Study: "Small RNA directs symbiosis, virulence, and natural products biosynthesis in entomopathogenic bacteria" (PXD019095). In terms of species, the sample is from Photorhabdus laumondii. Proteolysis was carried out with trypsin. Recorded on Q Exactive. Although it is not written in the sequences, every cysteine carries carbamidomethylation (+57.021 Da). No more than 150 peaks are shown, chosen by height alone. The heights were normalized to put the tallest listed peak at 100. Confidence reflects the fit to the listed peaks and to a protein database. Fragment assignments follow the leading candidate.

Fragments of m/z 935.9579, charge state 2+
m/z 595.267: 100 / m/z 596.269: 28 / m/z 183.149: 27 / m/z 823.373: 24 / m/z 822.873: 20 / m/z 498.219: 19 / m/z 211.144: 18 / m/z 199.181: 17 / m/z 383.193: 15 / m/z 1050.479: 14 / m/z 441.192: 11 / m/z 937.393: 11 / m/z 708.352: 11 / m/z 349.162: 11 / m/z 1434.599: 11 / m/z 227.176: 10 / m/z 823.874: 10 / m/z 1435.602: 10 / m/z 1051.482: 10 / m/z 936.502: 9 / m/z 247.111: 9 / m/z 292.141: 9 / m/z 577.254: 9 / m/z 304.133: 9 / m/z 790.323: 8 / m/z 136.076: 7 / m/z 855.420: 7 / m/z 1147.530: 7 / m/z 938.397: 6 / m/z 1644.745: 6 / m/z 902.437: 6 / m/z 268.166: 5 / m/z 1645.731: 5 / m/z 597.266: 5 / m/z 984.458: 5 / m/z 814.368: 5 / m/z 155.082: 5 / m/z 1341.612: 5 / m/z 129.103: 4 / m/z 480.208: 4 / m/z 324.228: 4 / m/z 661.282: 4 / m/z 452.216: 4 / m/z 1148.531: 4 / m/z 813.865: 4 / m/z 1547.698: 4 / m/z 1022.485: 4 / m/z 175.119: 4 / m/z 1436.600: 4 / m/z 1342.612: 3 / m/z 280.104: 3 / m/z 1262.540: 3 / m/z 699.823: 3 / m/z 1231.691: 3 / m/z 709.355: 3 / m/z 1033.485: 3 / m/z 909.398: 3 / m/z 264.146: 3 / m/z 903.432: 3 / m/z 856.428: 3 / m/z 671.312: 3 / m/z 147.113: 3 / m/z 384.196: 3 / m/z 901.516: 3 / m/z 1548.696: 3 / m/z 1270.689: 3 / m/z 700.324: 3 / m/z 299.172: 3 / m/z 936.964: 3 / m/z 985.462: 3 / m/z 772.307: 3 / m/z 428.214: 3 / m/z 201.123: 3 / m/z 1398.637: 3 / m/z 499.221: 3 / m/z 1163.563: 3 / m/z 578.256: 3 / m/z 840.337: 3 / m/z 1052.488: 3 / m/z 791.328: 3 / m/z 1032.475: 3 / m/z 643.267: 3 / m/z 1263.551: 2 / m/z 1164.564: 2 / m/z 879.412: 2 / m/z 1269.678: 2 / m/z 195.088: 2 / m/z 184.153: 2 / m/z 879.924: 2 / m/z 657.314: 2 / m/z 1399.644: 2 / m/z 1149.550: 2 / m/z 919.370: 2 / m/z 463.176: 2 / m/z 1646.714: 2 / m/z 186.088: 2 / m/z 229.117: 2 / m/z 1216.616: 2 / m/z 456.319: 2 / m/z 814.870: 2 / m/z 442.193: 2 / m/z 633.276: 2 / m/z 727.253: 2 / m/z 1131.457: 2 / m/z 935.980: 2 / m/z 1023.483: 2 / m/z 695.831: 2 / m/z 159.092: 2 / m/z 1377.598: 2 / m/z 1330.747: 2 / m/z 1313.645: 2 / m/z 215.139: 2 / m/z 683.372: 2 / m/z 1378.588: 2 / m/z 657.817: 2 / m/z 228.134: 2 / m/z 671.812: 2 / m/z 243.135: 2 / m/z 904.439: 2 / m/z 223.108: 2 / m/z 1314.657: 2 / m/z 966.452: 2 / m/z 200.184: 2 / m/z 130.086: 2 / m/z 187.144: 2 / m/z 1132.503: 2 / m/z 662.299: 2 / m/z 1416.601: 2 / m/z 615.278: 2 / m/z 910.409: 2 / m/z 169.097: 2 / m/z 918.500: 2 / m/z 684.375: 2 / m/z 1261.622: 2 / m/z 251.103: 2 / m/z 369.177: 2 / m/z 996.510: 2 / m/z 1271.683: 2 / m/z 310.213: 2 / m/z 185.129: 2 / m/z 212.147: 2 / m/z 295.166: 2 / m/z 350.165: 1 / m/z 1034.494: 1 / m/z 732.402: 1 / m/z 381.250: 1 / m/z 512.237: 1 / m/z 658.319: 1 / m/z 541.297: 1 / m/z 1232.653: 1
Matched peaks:
y2	247.111
y3	304.133
y4	441.192
y5	498.219
y6	595.267
y7	708.352
y8	855.420
y8++	428.214
y9	984.458
y10	1147.530
y11	1262.540
y13	1434.599
y14	1547.698
y15	1644.745
y15++	822.873
y16++	879.412
b2	227.176
b3	324.228
b10	1163.563
y9-H2O	966.452
y13-H2O	1416.601
y15-H2O++	813.865
a2	199.181
internal-PG	155.082
internal-LP-CO	183.149
internal-GH	195.088
internal-LP	211.144
internal-PLG	268.166
internal-PGH	292.141
internal-PGHG	349.162
internal-LPLG	381.250
internal-PLGD	383.193
internal-PLGDDY	661.282
immonium Y	136.076
internal-LP-CO isotope	184.153
a2 isotope	200.184
internal-LP isotope	212.147
internal-PGHG isotope	350.165
internal-PLGD isotope	384.196
y4 isotope	442.193
y5 isotope	499.221
y6 isotope	596.269
y6 2nd isotope	597.266
y7 isotope	709.355
y15-H2O++ isotope	814.368
y15-H2O++ 2nd isotope	814.870
y15++ isotope	823.373
y15++ 2nd isotope	823.874
y8 isotope	856.428
y16++ isotope	879.924
y9 isotope	985.462
y10 isotope	1148.531
y10 2nd isotope	1149.550
b10 isotope	1164.564
y11 isotope	1263.551
y13 isotope	1435.602
y13 2nd isotope	1436.600
y14 isotope	1548.696
y15 isotope	1645.731
y15 2nd isotope	1646.714
Peptide candidates:
1. LLPLGDDYEFIPGHGPM - 99%
Modifications: none
Matched intensity: 66%
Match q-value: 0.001
From protein: MBL fold metallo-hydrolase (GPY51_00355, A0A6L9JKT5)
Protein positions: 179-195